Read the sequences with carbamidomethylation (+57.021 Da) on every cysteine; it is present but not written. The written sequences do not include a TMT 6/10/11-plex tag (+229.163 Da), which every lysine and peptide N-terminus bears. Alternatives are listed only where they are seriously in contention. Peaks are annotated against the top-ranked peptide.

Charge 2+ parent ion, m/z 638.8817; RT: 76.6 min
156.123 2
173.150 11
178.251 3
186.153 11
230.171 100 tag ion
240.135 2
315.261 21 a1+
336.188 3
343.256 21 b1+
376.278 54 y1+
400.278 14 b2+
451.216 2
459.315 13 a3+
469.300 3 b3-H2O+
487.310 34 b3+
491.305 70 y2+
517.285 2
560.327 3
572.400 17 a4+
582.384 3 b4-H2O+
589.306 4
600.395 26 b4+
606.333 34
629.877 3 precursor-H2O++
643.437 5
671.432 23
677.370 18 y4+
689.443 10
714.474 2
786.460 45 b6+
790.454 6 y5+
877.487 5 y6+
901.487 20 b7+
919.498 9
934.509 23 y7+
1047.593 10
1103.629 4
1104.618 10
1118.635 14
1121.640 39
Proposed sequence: LGSLEGDK
Certainty: moderate
Not ruled out: LGLSEGDK - very weak
Two adjacent residues could be the other way round.

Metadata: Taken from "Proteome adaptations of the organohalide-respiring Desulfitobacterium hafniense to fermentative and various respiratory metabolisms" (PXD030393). Organism(s): Desulfitobacterium hafniense DCB-2. The sample: strain: DCB-2; material: cells; extract: OFF-Gel peptide fraction; fraction: 01. Proteolysis was carried out with trypsin. The peptide ions were fragmented by HCD; the mass spectrometer was Orbitrap Fusion Lumos.